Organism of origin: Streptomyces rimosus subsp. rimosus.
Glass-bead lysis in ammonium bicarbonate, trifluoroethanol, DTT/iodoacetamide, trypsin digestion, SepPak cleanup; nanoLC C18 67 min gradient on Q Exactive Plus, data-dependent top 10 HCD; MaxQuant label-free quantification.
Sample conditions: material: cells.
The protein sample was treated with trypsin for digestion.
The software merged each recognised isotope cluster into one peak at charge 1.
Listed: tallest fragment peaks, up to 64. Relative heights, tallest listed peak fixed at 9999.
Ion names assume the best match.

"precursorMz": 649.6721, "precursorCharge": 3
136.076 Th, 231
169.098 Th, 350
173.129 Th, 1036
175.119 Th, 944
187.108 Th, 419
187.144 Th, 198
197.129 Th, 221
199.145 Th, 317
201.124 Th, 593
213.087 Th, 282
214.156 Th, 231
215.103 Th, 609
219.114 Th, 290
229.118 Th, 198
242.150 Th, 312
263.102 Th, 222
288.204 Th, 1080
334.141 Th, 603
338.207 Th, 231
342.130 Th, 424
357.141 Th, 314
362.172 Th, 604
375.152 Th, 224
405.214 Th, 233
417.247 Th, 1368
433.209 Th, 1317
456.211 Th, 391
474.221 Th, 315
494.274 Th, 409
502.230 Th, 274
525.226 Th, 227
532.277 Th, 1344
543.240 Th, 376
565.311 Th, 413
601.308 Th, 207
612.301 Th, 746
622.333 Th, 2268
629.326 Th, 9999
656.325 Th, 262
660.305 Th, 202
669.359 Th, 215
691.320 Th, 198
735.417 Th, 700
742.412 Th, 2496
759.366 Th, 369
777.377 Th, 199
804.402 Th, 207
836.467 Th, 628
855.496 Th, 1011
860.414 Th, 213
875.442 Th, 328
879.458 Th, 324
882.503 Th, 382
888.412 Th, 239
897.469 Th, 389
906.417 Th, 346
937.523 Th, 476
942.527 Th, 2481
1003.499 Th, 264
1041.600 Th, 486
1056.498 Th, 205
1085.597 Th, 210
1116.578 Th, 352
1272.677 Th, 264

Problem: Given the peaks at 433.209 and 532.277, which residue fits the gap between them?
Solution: The gap amounts to 99.068; the matching residue is valine (V) at residue mass 99.068.

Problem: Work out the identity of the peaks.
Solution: 175.119 y1 +R | 288.204 y2 +L | 417.247 y3 +E | 629.326 y5 +PD | 742.412 y6 +I | 855.496 y7 +I | 942.527 y8 +S | 1041.600 y9 +V | 215.103 b2 +VD | 362.172 b3 +F | 433.209 b4 +A | 532.277 b5 +V | 777.377 b8 +SGT | 906.417 b9 +E | 612.301 y5-NH3 | 759.366 b8-H2O | 888.412 b9-H2O | 187.108 a2 | 405.214 a4 | 173.129 SI-CO internal | 201.124 SI internal | 213.087 PD internal | 219.114 FA internal | 229.118 EV internal | 263.102 DF internal | 334.141 DFA internal | 342.130 PDE internal | 375.152 SGTE internal

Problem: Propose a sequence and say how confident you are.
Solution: VDFAVSGTEVSIIPDELR (confident, 99%)

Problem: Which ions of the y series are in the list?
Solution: y1, y2, y3, y5, y6, y7, y8 and y9.

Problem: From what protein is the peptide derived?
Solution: Major membrane protein I (mmpI2, A0ABY3YUV1), residues 75 to 92.

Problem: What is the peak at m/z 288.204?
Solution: The signal at m/z 288.204 is annotated y2: the last 2 residues (LR), charge 1+.